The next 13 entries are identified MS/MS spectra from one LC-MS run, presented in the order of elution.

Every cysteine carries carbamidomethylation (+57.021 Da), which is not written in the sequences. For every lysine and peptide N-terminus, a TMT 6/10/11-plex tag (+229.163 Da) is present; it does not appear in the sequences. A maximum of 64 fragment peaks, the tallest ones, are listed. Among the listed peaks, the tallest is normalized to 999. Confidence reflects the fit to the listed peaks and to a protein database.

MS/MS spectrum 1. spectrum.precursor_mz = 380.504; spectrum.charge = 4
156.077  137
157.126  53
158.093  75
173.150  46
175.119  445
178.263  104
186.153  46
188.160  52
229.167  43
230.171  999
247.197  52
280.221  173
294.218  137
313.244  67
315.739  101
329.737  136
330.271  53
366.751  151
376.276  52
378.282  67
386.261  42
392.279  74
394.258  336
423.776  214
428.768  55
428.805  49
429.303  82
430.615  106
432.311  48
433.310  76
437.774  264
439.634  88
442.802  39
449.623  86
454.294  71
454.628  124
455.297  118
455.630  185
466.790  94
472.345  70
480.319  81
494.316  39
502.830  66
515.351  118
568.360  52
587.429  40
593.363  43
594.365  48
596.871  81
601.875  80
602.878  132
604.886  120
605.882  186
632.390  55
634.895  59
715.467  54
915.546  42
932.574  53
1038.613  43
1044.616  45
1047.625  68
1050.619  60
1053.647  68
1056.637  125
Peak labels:
158.093  y1-NH3
175.119  y1
230.171  cleaved tag
294.218  b1^2
329.737  b2^2
366.751  y4^2
394.258  b3^2
428.768  b4-H2O^2
437.774  b4^2
466.790  y6^2
494.316  b5^2
515.351  y2-NH3
587.429  b1
715.467  y4-NH3
915.546  y6-NH3
932.574  y6
Sequence: KAESLKR
Match probability: 99%

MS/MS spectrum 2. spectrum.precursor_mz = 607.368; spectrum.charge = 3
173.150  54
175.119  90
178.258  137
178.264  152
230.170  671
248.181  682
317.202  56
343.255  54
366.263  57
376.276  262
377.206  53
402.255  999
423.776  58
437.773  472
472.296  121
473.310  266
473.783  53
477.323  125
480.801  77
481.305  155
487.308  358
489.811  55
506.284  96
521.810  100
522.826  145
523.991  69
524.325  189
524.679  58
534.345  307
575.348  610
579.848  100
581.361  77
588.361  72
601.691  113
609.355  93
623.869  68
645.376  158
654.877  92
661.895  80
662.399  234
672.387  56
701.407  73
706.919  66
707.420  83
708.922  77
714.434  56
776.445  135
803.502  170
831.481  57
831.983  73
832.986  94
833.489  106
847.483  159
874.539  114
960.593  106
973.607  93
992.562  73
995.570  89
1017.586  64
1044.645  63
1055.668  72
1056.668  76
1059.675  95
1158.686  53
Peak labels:
230.170  cleaved tag
376.276  y1
402.255  b3^2
437.773  b4^2
473.783  y7^2
477.323  y2
487.308  b5^2
522.826  b6^2
534.345  y3
579.848  b7^2
601.691  precursor-NH3^3
645.376  y4-NH3
662.399  y4
672.387  b9^2
776.445  y5
803.502  b3
847.483  y6
874.539  b4
973.607  b5
1017.586  y8
1044.645  b6
1158.686  b7
Sequence: KTDAVANQGTK
Match probability: 99%

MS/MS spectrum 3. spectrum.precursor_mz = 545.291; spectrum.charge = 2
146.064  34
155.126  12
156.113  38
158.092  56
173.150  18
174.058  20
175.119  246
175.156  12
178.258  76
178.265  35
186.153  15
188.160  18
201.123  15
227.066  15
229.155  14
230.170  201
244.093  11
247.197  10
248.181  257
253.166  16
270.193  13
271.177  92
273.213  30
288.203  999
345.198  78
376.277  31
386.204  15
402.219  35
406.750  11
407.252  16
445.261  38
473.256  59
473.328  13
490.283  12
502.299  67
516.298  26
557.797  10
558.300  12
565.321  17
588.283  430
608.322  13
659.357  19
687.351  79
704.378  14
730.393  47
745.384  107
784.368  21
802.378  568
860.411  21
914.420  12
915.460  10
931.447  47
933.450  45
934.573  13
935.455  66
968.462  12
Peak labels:
158.092  y1-NH3
175.119  y1
230.170  cleaved tag
244.093  int(GAD)
270.193  y2-H2O
271.177  y2-NH3
288.203  y2
345.198  b1
386.204  y3-NH3
402.219  b2
445.261  a3
473.256  b3
502.299  y4
588.283  b4
659.357  a5
687.351  b5
745.384  y7
784.368  b6-H2O
802.378  b6
915.460  b7
Sequence: DGADVDLR
Match probability: 99%

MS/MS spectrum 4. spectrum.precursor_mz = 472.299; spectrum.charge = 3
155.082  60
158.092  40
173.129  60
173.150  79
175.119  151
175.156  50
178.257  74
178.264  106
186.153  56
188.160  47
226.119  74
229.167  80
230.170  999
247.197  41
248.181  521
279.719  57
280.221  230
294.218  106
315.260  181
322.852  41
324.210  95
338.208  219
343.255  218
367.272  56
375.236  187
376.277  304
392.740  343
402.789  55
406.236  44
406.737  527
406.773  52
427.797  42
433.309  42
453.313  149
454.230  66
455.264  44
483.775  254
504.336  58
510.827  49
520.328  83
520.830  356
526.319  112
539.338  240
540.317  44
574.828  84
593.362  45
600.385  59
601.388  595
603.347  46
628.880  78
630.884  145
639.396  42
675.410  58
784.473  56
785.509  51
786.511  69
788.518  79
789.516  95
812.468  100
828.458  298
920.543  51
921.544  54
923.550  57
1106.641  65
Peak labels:
158.092  y1-NH3
175.119  y1
230.170  cleaved tag
294.218  b1^2
375.236  y3
406.773  b3^2
520.830  b5^2
603.347  y5
828.458  y7
Sequence: KPQLDVTR
Match probability: 90%

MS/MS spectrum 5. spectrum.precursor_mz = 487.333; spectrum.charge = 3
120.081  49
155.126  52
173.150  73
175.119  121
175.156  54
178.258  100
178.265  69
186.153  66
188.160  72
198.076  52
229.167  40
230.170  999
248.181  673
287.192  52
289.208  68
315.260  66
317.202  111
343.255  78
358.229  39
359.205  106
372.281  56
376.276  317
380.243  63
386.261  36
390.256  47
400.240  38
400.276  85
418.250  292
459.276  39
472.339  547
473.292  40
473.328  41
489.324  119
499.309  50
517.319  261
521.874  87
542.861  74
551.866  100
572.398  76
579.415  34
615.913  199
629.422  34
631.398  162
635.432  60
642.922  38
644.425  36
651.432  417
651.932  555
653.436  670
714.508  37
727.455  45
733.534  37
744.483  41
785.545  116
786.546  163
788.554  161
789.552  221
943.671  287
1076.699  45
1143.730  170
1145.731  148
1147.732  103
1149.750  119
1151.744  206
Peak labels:
230.170  cleaved tag
289.208  a1
317.202  b1
376.276  y1
390.256  a2
400.240  b2-H2O
418.250  b2
472.339  y4^2
489.324  a3
499.309  b3-H2O
517.319  b3
521.874  y5^2
542.861  b6^2
572.398  y6^2
727.455  b5
733.534  y2
943.671  y4
Sequence: STVPLKK
Match probability: 99%

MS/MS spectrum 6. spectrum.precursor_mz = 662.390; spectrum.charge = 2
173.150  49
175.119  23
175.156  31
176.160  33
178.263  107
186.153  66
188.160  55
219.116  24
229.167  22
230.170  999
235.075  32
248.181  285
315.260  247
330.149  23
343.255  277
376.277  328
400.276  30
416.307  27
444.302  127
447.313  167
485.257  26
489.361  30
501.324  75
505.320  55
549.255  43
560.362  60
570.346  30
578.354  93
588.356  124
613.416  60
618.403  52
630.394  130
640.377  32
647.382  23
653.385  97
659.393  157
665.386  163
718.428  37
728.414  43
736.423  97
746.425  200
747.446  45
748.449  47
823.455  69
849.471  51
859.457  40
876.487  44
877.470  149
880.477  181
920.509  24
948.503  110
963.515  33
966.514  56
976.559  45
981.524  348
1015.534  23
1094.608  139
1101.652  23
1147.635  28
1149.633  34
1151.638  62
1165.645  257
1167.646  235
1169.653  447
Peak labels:
230.170  cleaved tag
315.260  a1
343.255  b1
376.277  y1
416.307  a2
444.302  b2
447.313  y2
501.324  b3
560.362  a4
570.346  b4-H2O
578.354  y3
588.356  b4
653.385  precursor-H2O^2
659.393  b5
665.386  y4
718.428  a6
728.414  b6-H2O
736.423  y5
746.425  b6
823.455  y6
849.471  a7
859.457  b7-H2O
877.470  b7
880.477  y7
920.509  a8
948.503  b8
963.515  y8-H2O
981.524  y8
Sequence: LTGSASMAK
Match probability: 99%

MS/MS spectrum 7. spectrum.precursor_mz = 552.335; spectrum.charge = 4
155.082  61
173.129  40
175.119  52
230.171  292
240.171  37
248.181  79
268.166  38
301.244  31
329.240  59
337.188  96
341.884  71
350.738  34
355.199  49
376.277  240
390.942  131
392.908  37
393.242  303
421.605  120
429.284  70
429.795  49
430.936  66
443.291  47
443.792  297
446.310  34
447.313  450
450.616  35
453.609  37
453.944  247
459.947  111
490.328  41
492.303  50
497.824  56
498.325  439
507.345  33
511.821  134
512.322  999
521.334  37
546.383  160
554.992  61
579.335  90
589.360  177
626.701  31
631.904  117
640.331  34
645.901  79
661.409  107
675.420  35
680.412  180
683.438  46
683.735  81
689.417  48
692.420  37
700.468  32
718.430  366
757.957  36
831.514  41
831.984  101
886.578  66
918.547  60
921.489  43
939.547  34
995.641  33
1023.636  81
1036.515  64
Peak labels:
175.119  y1
230.171  cleaved tag
301.244  a1
329.240  b1
350.738  y4^2
390.942  y6^3
429.284  y7^3
492.303  b2
579.335  b3
626.701  y12^3
683.438  y4-NH3
692.420  b4
700.468  y4
757.957  y9^2
921.489  b6
939.547  y12^2
1036.515  b7
Sequence: VYSLNDDLKPAKR
Match probability: 90%

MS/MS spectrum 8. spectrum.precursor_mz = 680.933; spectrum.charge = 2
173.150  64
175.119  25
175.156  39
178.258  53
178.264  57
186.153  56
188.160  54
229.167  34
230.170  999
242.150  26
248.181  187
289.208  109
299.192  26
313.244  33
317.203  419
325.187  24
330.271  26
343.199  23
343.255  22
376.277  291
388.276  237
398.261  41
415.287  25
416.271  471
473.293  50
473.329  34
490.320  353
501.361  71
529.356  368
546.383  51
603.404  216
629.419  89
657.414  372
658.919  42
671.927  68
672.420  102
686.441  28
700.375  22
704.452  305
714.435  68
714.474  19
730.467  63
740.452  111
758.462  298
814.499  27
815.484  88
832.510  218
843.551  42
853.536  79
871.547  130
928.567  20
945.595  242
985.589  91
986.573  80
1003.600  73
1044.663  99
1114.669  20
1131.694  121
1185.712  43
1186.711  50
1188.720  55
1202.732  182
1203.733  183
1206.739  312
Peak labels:
230.170  cleaved tag
242.150  int(LQ)
289.208  a1
317.203  b1
325.187  int(LQT-H2O)
343.199  int(LQT)
376.277  y1
388.276  a2
398.261  b2-H2O
416.271  b2
490.320  y2
501.361  a3
529.356  b3
603.404  y3
629.419  a4
657.414  b4
671.927  precursor-H2O^2
672.420  precursor-NH3^2
686.441  y4-H2O
704.452  y4
730.467  a5
740.452  b5-H2O
758.462  b5
814.499  y5-H2O
815.484  y5-NH3
832.510  y5
843.551  a6
853.536  b6-H2O
871.547  b6
928.567  y6-NH3
945.595  y6
985.589  b7
1044.663  y7
Sequence: SVLQTINK
Match probability: 99%

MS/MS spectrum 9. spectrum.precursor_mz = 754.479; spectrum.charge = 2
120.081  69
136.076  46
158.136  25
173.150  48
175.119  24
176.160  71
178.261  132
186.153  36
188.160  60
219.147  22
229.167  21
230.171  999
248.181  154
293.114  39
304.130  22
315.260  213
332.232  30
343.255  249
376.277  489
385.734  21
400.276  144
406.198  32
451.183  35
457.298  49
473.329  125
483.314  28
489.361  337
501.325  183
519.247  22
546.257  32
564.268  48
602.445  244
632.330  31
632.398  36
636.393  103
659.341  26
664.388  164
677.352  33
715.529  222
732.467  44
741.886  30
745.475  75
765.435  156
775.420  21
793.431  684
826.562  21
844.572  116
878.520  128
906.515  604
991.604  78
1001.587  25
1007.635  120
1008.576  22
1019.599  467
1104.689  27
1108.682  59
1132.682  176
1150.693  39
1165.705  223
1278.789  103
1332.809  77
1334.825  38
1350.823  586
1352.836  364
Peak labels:
136.076  imm. Y
230.171  cleaved tag
293.114  int(YE)
315.260  a1
343.255  b1
376.277  y1
400.276  b2
406.198  int(YEL)
451.183  int(GTYE)
473.329  a3
483.314  b3-H2O
489.361  y2
501.325  b3
602.445  y3
636.393  a4
664.388  b4
715.529  y4
745.475  precursor-H2O^2
765.435  a5
775.420  b5-H2O
793.431  b5
826.562  y5-H2O
844.572  y5
878.520  a6
906.515  b6
991.604  a7
1001.587  b7-H2O
1007.635  y6
1019.599  b7
1104.689  a8
1108.682  y7
1132.682  b8
1165.705  y8
Sequence: LGTYELLLK
Match probability: 99%

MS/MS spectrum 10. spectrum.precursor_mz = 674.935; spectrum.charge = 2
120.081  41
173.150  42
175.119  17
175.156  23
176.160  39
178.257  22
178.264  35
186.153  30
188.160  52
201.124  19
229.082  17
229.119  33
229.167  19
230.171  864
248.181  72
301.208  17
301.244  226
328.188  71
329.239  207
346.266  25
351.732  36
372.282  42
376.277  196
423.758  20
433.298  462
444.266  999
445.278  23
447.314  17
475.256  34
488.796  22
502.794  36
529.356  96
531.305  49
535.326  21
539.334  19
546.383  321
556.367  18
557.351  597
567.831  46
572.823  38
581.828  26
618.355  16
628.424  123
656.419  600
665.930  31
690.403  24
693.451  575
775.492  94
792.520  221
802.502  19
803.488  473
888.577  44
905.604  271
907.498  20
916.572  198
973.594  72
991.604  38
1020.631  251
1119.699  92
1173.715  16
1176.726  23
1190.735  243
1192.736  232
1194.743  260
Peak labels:
120.081  imm. F
201.124  int(DL-CO)
229.119  int(DL)
230.171  cleaved tag
301.244  a1
328.188  int(DLV)
329.239  b1
376.277  y1
433.298  y2
444.266  b2
475.256  int(DLVF)
529.356  a3
539.334  b3-H2O
546.383  y3
557.351  b3
628.424  a4
656.419  b4
665.930  precursor-H2O^2
693.451  y4
775.492  y5-NH3
792.520  y5
803.488  b5
888.577  y6-NH3
905.604  y6
916.572  b6
973.594  b7
1020.631  y7
Sequence: VDLVFLGK
Match probability: 99%

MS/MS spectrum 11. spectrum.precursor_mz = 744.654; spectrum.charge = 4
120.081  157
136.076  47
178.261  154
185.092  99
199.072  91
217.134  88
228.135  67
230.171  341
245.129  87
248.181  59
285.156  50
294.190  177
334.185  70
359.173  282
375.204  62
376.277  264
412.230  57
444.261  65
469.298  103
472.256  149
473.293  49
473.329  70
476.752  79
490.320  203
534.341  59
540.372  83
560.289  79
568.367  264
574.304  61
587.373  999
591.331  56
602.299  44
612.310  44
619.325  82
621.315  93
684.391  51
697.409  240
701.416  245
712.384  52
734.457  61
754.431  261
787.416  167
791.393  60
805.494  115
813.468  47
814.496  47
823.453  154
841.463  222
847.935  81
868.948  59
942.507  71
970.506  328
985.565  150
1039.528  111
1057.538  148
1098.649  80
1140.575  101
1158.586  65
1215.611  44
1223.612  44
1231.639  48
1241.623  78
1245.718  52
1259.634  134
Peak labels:
120.081  imm. F
136.076  imm. Y
230.171  cleaved tag
534.341  y4
560.289  b3
712.384  b5-H2O
734.457  y6
787.416  b11^2
805.494  y7
868.948  b12^2
Sequence: SENLGQGDKADYFSTVATVVFLR
Match probability: 90%

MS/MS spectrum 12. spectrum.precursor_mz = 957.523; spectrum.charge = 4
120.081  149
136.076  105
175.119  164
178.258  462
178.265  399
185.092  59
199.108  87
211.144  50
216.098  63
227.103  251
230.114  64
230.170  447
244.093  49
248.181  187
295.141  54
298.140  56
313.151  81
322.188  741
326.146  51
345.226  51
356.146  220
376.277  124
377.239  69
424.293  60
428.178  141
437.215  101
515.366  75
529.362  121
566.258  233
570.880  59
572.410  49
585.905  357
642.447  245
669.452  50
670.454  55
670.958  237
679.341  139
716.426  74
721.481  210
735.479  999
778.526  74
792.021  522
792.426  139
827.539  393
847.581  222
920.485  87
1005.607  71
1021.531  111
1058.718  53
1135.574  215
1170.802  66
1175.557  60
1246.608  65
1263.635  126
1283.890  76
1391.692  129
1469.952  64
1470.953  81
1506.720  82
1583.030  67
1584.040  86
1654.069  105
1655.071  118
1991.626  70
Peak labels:
120.081  imm. F
175.119  y1
185.092  int(PS)
199.108  int(PE-CO)
211.144  int(PL)
216.098  int(SQ)
227.103  int(PE)
230.114  int(TQ)
230.170  cleaved tag
244.093  int(QD)
295.141  int(PSQ-H2O)
298.140  int(APE)
313.151  int(PSQ)
322.188  y2
356.146  int(PEE)
377.239  b1
424.293  b3^2
428.178  int(PSQD)
437.215  y3
529.362  b5^2
566.258  y4
585.905  b6^2
642.447  b7^2
670.958  b8^2
679.341  y5
735.479  b9^2
792.021  b10^2
792.426  y6
827.539  b11^2
847.581  b3
920.485  y7
1021.531  y8
1135.574  y9
1170.802  b6
1246.608  y10-NH3
1263.635  y10
1283.890  b7
1391.692  y12
1469.952  b9
1470.953  b9 iso1
1506.720  y13
1583.030  b10
1584.040  b10 iso1
1654.069  b11
1655.071  b11 iso1
Sequence: FLKPLLIGELAPEEPSQDGAQNTQLIEDFR
Match probability: 99%

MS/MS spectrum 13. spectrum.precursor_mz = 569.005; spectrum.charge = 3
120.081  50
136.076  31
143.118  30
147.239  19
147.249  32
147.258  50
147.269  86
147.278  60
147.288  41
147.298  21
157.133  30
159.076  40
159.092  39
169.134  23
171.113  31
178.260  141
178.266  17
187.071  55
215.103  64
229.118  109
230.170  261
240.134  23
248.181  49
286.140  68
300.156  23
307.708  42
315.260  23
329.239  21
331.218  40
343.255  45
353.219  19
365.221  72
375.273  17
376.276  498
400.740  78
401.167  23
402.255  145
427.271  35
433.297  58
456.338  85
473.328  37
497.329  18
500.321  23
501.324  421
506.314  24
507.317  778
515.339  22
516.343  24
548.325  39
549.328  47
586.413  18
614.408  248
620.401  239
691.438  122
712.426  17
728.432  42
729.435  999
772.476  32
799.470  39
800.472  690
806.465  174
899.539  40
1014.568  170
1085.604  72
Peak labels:
143.118  int(AV-CO)
159.076  int(DA-CO)
171.113  int(AV)
187.071  int(DA)
215.103  int(VD)
229.118  int(LD)
230.170  cleaved tag
286.140  int(DAV)
300.156  int(LDA)
331.218  b1
376.276  y1
401.167  int(DAVD)
402.255  b2
473.328  a3
501.324  b3
507.317  y2
586.413  a4
614.408  b4
620.401  y3
691.438  y4
729.435  b5
772.476  a6
800.472  b6
806.465  y5
899.539  b7
1014.568  b8
1085.604  b9
Sequence: TAVLDAVDALMK
Match probability: 99%

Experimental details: Derived from Cricetulus griseus. The sample: tmt channels: CHO-K1-IgG cells, CHL-YN-IgG cells, lung tissue (triplicates); fraction: 24. For digestion, trypsin was used. Data were collected with HCD fragmentation on Orbitrap Fusion Lumos.